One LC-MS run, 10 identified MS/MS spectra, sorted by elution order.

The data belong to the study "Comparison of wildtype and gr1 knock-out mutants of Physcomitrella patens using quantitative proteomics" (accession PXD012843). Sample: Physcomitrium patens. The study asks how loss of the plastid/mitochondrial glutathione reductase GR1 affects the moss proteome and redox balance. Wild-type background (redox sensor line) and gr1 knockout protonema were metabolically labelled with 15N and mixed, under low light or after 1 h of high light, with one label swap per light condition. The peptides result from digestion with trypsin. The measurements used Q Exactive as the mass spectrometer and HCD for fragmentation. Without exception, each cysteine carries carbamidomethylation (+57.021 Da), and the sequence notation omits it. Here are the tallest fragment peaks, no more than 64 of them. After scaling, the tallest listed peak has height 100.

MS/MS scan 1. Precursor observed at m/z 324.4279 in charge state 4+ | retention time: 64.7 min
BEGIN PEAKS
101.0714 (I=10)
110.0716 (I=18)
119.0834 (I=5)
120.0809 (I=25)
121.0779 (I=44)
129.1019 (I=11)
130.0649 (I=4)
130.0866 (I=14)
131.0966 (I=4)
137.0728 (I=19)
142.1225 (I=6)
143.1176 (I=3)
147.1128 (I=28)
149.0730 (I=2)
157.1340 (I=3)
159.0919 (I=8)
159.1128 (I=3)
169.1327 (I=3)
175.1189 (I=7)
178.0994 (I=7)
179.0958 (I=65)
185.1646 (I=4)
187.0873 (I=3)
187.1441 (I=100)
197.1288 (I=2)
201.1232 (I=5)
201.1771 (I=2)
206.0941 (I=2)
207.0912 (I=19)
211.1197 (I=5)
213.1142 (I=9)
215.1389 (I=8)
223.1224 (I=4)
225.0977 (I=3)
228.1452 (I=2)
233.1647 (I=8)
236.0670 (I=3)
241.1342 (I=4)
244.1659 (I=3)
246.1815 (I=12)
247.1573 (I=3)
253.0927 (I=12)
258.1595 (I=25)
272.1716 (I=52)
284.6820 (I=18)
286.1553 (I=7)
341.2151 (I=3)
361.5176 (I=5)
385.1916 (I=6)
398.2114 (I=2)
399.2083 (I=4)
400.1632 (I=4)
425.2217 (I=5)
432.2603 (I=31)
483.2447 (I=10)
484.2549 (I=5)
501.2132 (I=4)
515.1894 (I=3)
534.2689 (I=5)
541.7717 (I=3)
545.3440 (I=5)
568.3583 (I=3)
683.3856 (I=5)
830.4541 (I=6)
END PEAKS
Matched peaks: 147.1128: y1 +K, 244.1659: y2 +P, 341.2151: y3 +P, 568.3583: y5 +AR, 284.6820: y5^2+, 683.3856: y6 +D, 830.4541: y7 +F, 484.2549: y8^2+ +H, 541.7717: y9^2+ +D, 361.5176: y9^3+, 399.2083: y10^3+ +L, 129.1019: y1-18, 130.0866: y1-17, 185.1646: a2, 400.1632: DHF internal, 515.1894: DHFD internal, 110.0716: imm(H), 120.0809: imm(F)
Putative peptide: VLDHFDARPPK
Confidence: high, 99%
Organism: Physcomitrium patens
Precursor neutral mass: 1293.682 Da

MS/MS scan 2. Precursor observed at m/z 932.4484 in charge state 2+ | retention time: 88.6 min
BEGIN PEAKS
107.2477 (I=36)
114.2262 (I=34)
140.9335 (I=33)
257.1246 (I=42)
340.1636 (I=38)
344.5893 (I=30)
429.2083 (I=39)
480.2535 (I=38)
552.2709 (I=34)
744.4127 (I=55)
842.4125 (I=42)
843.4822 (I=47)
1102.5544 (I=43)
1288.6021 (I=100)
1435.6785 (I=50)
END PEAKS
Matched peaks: 744.4127: y7, 843.4822: y8 +V, 1102.5544: y11 +SGD, 1288.6021: y13 +GE, 1435.6785: y14 +F, 257.1246: b3 +AGQ, 429.2083: b5 +TA, 340.1636: b4-18
Putative peptide: AGQTAFGESGDVVNQQAGK
Confidence: fairly high, 90%
Organism: Physcomitrium patens
Precursor neutral mass: 1862.882 Da

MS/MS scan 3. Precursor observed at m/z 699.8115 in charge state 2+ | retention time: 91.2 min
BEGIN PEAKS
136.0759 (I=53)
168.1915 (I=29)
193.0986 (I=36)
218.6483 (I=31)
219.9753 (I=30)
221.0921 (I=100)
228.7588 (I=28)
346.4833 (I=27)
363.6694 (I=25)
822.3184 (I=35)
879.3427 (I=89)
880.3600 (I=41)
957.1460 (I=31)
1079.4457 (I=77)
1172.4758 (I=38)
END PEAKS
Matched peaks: 822.3184: y6, 879.3427: y7 +G, 1079.4457: y9 +SI, 221.0921: b2 +GY, 193.0986: a2, 136.0759: imm(Y)
Putative peptide: GYVSIGCEPCTR
Confidence: fairly high, 90%
Precursor neutral mass: 1397.608 Da

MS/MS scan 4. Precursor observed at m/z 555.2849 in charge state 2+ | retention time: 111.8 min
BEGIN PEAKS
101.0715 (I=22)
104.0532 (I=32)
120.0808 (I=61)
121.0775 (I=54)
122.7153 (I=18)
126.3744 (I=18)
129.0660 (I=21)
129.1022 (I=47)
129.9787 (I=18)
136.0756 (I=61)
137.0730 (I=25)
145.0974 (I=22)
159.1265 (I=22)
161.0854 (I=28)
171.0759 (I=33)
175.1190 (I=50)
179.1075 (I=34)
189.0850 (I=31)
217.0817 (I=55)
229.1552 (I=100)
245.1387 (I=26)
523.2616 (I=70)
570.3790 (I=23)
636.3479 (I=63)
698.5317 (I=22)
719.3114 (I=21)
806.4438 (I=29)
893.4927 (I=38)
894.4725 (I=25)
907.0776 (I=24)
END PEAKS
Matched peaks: 175.1190: y1 +R, 523.2616: y4 +SFN, 636.3479: y5 +I, 806.4438: y7 +GL, 893.4927: y8 +S, 217.0817: b2 +TD, 189.0850: a2, 120.0808: imm(F)
Putative peptide: TDSGLISFNR
Confidence: high, 99%
Organism: Physcomitrium patens
Precursor neutral mass: 1108.555 Da

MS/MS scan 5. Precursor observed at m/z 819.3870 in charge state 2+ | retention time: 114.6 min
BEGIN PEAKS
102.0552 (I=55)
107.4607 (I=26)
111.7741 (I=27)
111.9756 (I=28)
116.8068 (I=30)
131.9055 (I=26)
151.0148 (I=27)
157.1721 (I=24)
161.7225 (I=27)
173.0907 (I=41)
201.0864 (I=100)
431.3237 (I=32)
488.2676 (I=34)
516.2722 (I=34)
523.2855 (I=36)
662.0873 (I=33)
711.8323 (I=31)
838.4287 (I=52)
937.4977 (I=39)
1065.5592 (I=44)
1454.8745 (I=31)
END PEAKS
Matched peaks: 523.2855: y4, 838.4287: y7 +DTV, 937.4977: y8 +V, 1065.5592: y10 +GA, 201.0864: b2 +AE, 173.0907: a2, 102.0552: imm(E)
Putative peptide: AEEGADGAVDTVFTQK
Confidence: fairly high, 90%
Organism: Physcomitrium patens
Precursor neutral mass: 1636.759 Da

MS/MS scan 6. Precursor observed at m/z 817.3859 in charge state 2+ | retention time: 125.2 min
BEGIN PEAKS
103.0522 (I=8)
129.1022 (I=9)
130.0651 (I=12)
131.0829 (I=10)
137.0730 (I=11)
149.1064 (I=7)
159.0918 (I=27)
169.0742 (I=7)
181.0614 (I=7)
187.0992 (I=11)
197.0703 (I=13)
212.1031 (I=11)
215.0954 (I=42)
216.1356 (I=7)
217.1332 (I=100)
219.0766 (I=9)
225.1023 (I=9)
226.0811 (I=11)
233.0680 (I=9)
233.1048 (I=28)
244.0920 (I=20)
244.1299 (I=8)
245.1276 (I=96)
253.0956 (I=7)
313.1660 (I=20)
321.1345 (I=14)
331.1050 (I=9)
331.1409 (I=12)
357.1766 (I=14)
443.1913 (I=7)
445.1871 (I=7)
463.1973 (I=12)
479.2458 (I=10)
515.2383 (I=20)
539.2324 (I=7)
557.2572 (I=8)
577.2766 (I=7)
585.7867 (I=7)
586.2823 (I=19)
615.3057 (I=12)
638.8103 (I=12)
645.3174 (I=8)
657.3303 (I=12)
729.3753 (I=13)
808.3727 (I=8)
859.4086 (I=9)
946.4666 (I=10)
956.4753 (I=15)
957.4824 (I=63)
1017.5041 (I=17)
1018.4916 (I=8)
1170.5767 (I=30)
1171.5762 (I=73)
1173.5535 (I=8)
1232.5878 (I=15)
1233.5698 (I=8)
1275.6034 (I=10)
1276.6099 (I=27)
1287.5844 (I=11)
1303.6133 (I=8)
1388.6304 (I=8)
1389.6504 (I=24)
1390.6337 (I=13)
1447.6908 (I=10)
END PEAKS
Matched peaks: 946.4666: y8, 1017.5041: y9 +A, 1232.5878: y11 +SQ, 1303.6133: y12 +A, 1390.6337: y13 +S, 1447.6908: y14 +G, 331.1409: b3 +WGS, 129.1022: y1-18, 808.3727: prec-18^2+, 159.0918: imm(W)
Putative peptide: WGSASQAEIDAELEK
Confidence: fairly high, 90%
Organism: Physcomitrium patens
Precursor neutral mass: 1632.757 Da

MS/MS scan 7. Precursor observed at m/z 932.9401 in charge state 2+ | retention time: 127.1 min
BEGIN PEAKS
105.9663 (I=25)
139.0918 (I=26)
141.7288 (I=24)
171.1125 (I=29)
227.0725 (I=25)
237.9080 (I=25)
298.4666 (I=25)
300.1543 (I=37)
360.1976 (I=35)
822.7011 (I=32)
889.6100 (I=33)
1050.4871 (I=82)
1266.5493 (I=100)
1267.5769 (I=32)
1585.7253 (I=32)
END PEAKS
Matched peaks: 360.1976: y3 +GQR, 1050.4871: y10, 1266.5493: y12 +SE, 171.1125: b2 +GL, 300.1543: b3 +E
Putative peptide: GLEAEVSEGGENFSVGQR
Confidence: fairly high, 90%
Precursor neutral mass: 1863.866 Da

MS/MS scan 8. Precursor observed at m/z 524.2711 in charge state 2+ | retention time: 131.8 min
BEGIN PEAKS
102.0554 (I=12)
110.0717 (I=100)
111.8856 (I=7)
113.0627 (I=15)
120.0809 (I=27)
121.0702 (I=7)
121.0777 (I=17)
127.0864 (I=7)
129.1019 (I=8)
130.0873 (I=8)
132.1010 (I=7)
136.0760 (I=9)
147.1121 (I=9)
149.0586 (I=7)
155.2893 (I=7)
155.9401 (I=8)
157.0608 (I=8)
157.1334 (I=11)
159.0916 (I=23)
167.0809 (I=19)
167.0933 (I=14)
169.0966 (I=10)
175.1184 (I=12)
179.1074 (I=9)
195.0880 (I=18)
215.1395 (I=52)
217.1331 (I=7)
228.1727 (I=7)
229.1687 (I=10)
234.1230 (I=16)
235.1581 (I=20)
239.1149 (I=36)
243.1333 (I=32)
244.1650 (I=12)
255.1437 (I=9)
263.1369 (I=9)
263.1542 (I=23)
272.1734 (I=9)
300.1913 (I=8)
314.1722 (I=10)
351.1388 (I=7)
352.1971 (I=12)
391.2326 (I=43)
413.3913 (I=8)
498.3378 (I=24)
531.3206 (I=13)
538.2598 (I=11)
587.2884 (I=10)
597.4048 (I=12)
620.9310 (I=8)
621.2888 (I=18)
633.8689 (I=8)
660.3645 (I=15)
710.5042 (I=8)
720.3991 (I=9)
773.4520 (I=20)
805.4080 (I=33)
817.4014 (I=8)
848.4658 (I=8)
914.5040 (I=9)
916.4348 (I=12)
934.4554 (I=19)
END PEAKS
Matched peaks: 147.1121: y1 +K, 391.2326: y3 +PF, 621.2888: y5 +DD, 805.4080: y7 +AL, 934.4554: y8 +E, 243.1333: b2 +LE, 314.1722: b3 +A, 129.1019: y1-18, 130.0873: y1-17, 916.4348: y8-18, 215.1395: a2, 102.0554: imm(E), 120.0809: imm(F)
Putative peptide: LEALDDPFK
Confidence: high, 99%
Organism: Physcomitrium patens
Precursor neutral mass: 1046.528 Da

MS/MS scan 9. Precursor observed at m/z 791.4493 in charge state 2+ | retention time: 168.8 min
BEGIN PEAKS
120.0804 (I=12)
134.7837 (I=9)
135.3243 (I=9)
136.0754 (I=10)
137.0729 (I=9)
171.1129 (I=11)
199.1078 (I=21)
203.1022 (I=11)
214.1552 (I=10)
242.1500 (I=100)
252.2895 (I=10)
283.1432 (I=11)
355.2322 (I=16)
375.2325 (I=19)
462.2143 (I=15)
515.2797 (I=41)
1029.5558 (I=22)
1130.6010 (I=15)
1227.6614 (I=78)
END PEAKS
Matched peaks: 375.2325: y3 +TVR, 1029.5558: y9, 515.2797: y9^2+, 1130.6010: y10 +T, 1227.6614: y11 +P, 242.1500: b3 +GAI, 355.2322: b4 +L, 214.1552: a3, 171.1129: PT-28 internal, 199.1078: PT internal
Putative peptide: GAILPTPTDLIDTVR
Confidence: fairly high, 90%
Organism: Physcomitrium patens
Precursor neutral mass: 1580.884 Da

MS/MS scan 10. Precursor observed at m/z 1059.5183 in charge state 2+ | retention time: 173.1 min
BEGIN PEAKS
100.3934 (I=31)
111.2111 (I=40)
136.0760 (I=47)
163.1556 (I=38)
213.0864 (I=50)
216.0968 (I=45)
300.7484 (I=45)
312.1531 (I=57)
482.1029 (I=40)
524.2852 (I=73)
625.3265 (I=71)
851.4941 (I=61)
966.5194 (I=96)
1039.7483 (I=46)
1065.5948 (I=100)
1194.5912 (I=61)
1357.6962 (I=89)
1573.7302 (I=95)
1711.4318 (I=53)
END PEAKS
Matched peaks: 524.2852: y4, 625.3265: y5 +T, 851.4941: y7 +LI, 966.5194: y8 +D, 1065.5948: y9 +V, 1357.6962: y11 +YE, 213.0864: b2-18, 312.1531: b3-18, 216.0968: SQ internal, 136.0760: imm(Y)
Putative peptide: ETVSQTDYEVDLITTFTR
Confidence: fairly high, 90%
Organism: Physcomitrium patens
Precursor neutral mass: 2117.022 Da